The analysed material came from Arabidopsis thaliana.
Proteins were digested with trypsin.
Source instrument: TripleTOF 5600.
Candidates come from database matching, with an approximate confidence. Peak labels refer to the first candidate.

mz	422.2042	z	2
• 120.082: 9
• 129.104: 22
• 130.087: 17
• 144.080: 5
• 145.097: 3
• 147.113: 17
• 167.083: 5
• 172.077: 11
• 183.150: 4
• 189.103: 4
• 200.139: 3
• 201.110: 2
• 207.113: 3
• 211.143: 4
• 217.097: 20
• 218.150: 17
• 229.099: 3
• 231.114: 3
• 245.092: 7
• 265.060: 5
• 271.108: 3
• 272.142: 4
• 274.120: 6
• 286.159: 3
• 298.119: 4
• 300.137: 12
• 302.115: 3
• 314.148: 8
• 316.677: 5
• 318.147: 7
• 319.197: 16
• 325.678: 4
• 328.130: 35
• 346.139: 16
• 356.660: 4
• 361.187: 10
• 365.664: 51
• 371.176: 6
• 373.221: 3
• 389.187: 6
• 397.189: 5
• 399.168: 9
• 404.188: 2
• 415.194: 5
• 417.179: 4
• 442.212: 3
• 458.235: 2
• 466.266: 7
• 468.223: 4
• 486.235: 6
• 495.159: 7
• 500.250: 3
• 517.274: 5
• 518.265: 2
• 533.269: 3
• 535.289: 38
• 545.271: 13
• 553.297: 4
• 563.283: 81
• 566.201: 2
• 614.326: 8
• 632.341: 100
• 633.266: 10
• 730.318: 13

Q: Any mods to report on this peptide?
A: Yes. To be listed: phosphorylation on S3.

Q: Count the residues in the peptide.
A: The peptide is 7 residues long.

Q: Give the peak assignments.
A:
ion	m/z
immonium F	120.082
y(1)-H2O+	129.104
y(1)-NH3+	130.087
y(1)+	147.113
a(2)+	183.150
y(2)-H2O+	200.139
b(2)+	211.143
y(2)+	218.150
int PS(ph)	265.060
y(6)-H3PO4++	316.677
y(3)+	319.197
y(6)-H2O++	356.660
y(6)++	365.664
y(4)+	466.266
y(5)-H3PO4+	535.289
y(6)-H3PO4+	632.341
y(5)+	633.266
y(6)+	730.318

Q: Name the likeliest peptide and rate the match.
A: LPS(ph)FTAK, firm

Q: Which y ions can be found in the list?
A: y1, y2, y3, y4, y5 and y6.